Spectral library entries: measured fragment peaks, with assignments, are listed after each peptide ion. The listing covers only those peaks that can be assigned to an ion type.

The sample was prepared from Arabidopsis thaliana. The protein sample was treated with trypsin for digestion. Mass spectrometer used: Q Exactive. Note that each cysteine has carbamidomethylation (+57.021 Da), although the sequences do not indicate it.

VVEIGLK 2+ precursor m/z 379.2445
72.082/100 = immonium V
84.082/4 = immonium K-NH3
86.097/14 = immonium L/I
129.103/10 = y1-H2O
130.087/3 = y1-NH3
147.113/11 = y1
171.150/61 = a2
199.145/13 = b2
201.123/1 = int. VE-CO
215.140/2 = int. EI-CO
225.123/1 = int. EI-H2O
229.118/2 = int. VE
243.134/1 = int. EI
260.197/4 = y2
282.145/2 = int. EIG-H2O
300.156/6 = int. EIG
317.219/13 = y3
328.186/1 = b3
399.225/3 = int. VEIG
413.238/1 = int. EIGL
430.304/10 = y4
541.337/8 = y5-H2O
559.347/23 = y5
658.416/9 = y6
How sure: almost certain

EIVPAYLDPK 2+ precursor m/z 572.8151
84.045/10 = immonium E-H2O
84.081/17 = immonium K-NH3
86.097/33 = immonium L/I
102.055/6 = a1
129.103/30 = y1-H2O
136.076/12 = immonium Y
147.113/11 = y1
169.098/16 = int. PA
197.129/13 = int. VP
215.139/86 = a2
225.124/15 = b2-H2O
226.155/11 = y2-H2O
243.134/86 = b2
244.166/100 = y2
332.162/20 = int. PAY
359.193/8 = y3
392.183/12 = int. YLD
402.221/16 = y7 2+
472.276/7 = y4
560.272/84 = int. PAYLD
635.345/9 = y5
706.373/9 = y6
803.432/76 = y7
902.497/10 = y8
How sure: almost certain

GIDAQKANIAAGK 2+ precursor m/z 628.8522
101.071/16 = immonium Q
129.102/100 = y1-H2O
143.118/43 = a2
147.113/27 = y1
171.113/23 = b2
204.134/38 = y2
275.172/22 = y3
286.141/35 = b3
543.801/33 = y11 2+
772.463/25 = y8
How sure: almost certain